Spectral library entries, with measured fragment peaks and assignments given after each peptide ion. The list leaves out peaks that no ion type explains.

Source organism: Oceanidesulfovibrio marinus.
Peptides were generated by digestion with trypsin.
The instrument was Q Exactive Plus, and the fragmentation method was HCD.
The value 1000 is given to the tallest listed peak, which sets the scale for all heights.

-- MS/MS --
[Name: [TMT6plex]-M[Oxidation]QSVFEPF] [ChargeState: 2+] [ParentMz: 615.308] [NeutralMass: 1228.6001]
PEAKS
101.071/75 "immonium Q"
102.055/159 "immonium E"
120.081/453 "immonium F"
166.086/105 "y1"
230.170/290 "cleaved tag"
263.139/1000 "y2"
627.365/76 "b4-CH4SO"
691.365/150 "b4"
774.432/108 "b5-CH4SO"
838.426/92 "b5"
903.477/213 "b6-CH4SO"
967.473/111 "b6"
How sure: 98%

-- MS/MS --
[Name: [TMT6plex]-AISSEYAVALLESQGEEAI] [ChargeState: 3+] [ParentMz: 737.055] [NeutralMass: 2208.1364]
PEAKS
101.071/55 "immonium Q"
102.055/236 "immonium E"
132.102/744 "y1"
136.076/1000 "immonium Y"
159.076/70 "int GE-CO"
171.113/91 "int AV"
185.128/87 "y2-H2O"
187.071/242 "int GE"
199.181/63 "int LL-CO"
201.087/89 "int EA"
203.139/471 "y2"
216.098/157 "int SQ"
227.175/87 "int LL"
230.170/58 "cleaved tag"
241.082/81 "int EE-H2O"
243.134/174 "int LE"
259.092/93 "int EE"
273.119/51 "int SQG"
298.103/115 "int GEE-H2O"
301.207/51 "b1"
314.171/71 "y3-H2O"
315.130/81 "int QGE"
316.114/148 "int GEE"
356.217/55 "int LLE"
387.151/91 "int GEEA"
402.162/98 "int ESQG"
414.291/85 "b2"
444.172/62 "int QGEE"
501.323/58 "b3"
588.354/61 "b4"
717.398/754 "b5"
880.462/368 "b6"
951.499/958 "b7"
1050.567/302 "b8"
1121.604/390 "b9"
1234.686/145 "b10"
1347.774/54 "b11"
How sure: 99%

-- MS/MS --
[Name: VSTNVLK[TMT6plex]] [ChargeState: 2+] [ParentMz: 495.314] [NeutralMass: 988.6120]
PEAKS
159.113/71 "a2"
169.097/78 "b2-H2O"
186.124/81 "int NV-CO"
187.108/106 "b2"
198.087/60 "int TN-H2O"
214.119/57 "int NV"
216.098/221 "int TN"
230.170/261 "cleaved tag"
270.145/107 "b3-H2O"
285.119/29 "int STN-H2O"
297.156/38 "int TNV-H2O"
303.130/75 "int STN"
315.166/83 "int TNV"
374.203/44 "a4"
376.275/604 "y1"
384.187/55 "b4-H2O"
385.170/33 "b4-NH3"
393.257/30 "y5-H2O++"
402.198/114 "b4"
489.360/1000 "y2"
501.265/42 "b5"
588.428/224 "y3"
702.471/115 "y4"
803.518/36 "y5"
How sure: 98%

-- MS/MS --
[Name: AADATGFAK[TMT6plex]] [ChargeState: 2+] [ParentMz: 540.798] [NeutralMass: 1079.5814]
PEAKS
115.087/26 "a2"
120.081/60 "immonium F"
143.081/40 "b2"
230.170/1000 "cleaved tag"
258.108/99 "b3"
301.150/14 "a4"
329.145/18 "b4"
376.275/154 "y1"
447.312/130 "y2"
594.380/50 "y3"
651.402/122 "y4"
752.449/62 "y5"
How sure: 99%

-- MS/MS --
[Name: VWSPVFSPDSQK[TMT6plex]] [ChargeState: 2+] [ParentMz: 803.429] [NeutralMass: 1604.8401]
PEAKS
101.071/198 "immonium Q"
230.170/601 "cleaved tag"
258.159/316 "a2"
266.149/271 "int SPV-H2O"
284.160/489 "int SPV"
286.154/457 "b2"
344.196/378 "int PVF"
373.185/197 "b3"
376.274/485 "y1"
431.228/364 "int SPVF"
591.365/542 "y3"
617.339/290 "y9++"
890.477/1000 "y6"
1037.546/801 "y7"
1233.667/242 "y9"
1320.697/182 "y10"
How sure: 99%